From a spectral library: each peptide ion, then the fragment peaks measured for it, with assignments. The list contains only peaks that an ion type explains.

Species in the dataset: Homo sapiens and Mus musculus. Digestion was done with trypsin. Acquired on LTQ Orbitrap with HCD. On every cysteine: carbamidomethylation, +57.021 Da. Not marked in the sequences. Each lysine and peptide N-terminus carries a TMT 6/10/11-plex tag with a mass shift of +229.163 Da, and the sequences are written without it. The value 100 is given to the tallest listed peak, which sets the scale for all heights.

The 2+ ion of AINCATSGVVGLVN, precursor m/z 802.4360
133.06; 10 "y1"
230.17; 100 "whole tag"
232.13; 12 "y2"
270.18; 9 "VGL internal"
273.21; 9 "a1"
301.21; 13 "b1"
414.29; 12 "b2"
528.33; 17 "b3"
660.37; 9 "a4"
688.36; 29 "b4"
731.41; 8 "a5"
759.40; 35 "b5"
860.45; 24 "b6"
929.47; 8 "b7-H2O"
947.48; 17 "b7"
986.49; 18 "b8-H2O"
1004.50; 83 "b8"
1075.58; 14 "a9"
1103.57; 26 "b9"
1202.64; 7 "b10"
1259.66; 13 "b11"
Est. probability: 99%

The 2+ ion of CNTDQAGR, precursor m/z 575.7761
112.09; 7 "imm. R-NH3"
158.09; 27 "y1-NH3"
172.11; 8 "QA-CO internal"
175.12; 41 "y1"
198.09; 4 "NT-H2O internal"
200.10; 4 "QA internal"
215.11; 16 "y2-NH3"
216.10; 5 "NT internal"
230.17; 27 "whole tag"
232.14; 7 "y2"
244.09; 5 "DQ internal"
286.15; 9 "y3-NH3"
303.18; 9 "y3"
362.21; 13 "a1"
390.20; 16 "b1"
413.23; 15 "y4-H2O"
414.21; 13 "y4-NH3"
431.24; 85 "y4"
476.25; 5 "a2"
504.24; 17 "b2"
529.24; 3 "y5-NH3"
546.26; 7 "y5"
566.77; 6 "prec-H2O^2"
567.26; 8 "prec-NH3^2"
587.28; 4 "b3-H2O"
605.29; 15 "b3"
647.31; 7 "y6"
702.31; 3 "b4-H2O"
703.29; 4 "b4-NH3"
720.32; 100 "b4"
744.32; 7 "y7-NH3"
761.35; 17 "y7"
820.38; 8 "a5"
830.37; 3 "b5-H2O"
848.38; 33 "b5"
891.42; 5 "a6"
901.41; 4 "b6-H2O"
919.41; 11 "b6"
976.43; 8 "b7"
Est. probability: 99%

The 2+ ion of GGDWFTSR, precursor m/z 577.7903
112.09; 5 "imm. R-NH3"
120.08; 29 "imm. F"
158.09; 18 "y1-NH3"
159.09; 21 "imm. W"
175.12; 41 "y1"
189.09; 4 "TS internal"
230.17; 34 "whole tag"
245.12; 12 "y2-NH3"
249.12; 3 "FT internal"
262.15; 7 "y2"
287.19; 4 "b1"
302.11; 3 "DW internal"
306.16; 6 "WF-CO internal"
334.15; 3 "WF internal"
344.21; 4 "b2"
346.17; 8 "y3-NH3"
363.20; 5 "y3"
459.24; 100 "b3"
493.24; 4 "y4-NH3"
510.27; 6 "y4"
568.79; 7 "prec-H2O^2"
617.32; 12 "a4"
645.32; 50 "b4"
678.33; 6 "y5-H2O"
679.32; 3 "y5-NH3"
696.34; 68 "y5"
764.39; 16 "a5"
792.39; 23 "b5"
865.44; 3 "a6"
868.39; 2 "y7"
875.42; 5 "b6-H2O"
893.43; 5 "b6"
Est. probability: 99%